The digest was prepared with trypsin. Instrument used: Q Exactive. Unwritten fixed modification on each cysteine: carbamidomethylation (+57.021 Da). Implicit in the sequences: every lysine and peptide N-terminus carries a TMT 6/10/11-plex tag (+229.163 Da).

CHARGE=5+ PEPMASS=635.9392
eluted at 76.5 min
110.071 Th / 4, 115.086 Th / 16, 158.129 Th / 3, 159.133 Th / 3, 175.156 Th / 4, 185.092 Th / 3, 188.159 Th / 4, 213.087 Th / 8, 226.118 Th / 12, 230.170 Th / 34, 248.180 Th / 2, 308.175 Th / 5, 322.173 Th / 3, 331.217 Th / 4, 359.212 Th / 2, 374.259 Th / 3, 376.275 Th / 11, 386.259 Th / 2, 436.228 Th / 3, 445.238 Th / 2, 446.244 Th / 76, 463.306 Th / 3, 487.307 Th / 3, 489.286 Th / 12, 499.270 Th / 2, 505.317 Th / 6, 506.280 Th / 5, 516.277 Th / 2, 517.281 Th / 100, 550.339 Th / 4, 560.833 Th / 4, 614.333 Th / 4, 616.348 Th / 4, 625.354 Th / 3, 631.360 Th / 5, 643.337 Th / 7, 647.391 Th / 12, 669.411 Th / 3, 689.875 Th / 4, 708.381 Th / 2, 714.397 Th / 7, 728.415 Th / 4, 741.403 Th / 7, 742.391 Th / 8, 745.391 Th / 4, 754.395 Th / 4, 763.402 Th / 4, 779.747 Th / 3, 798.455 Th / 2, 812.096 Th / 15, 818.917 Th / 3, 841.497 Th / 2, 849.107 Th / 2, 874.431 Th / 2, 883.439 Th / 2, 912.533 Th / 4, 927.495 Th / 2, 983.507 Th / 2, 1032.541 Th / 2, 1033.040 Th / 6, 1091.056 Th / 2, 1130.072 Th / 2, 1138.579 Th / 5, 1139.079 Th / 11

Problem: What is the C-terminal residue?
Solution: Lysine, symbol K.

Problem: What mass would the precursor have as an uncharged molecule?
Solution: Subtract 1.00728 from the m/z and multiply the result by 5: 3174.660 Da.

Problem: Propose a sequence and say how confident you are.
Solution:
#1 TDAPQPDVKEEEEEKEEEK, confident, 99%

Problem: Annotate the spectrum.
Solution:
185.092 → internal PD-CO
213.087 → internal PD
226.118 → internal PQ
230.170 → tag ion
331.217 → b1
376.275 → y1
446.244 → b2
487.307 → y2-H2O
489.286 → a3
499.270 → b3-H2O
505.317 → y2
517.281 → b3
560.833 → y5²⁺
614.333 → b4
616.348 → y3-H2O
625.354 → y6²⁺
669.411 → internal PDVK
689.875 → y7²⁺
708.381 → y11³⁺
714.397 → a5
741.403 → y12³⁺
742.391 → b5
745.391 → y4-H2O
754.395 → y8²⁺
763.402 → y4
779.747 → y13³⁺
798.455 → internal PDVKE
812.096 → y14³⁺
818.917 → y9²⁺
874.431 → y10-H2O²⁺
883.439 → y10²⁺
927.495 → internal PDVKEE

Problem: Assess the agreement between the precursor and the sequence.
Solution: The mass error is +0.2 ppm, as the calculated m/z is 635.9391.

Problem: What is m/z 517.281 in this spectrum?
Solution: m/z 517.281 is identified as b3, representing the first 3 residues (TDA), charge 1+.

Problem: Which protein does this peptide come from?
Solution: Calnexin (CANX, P27824), residues 517 to 535.

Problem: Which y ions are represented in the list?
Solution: y1, y2, y4, y5, y6, y7, y8, y9, y10, y11, y12, y13 and y14.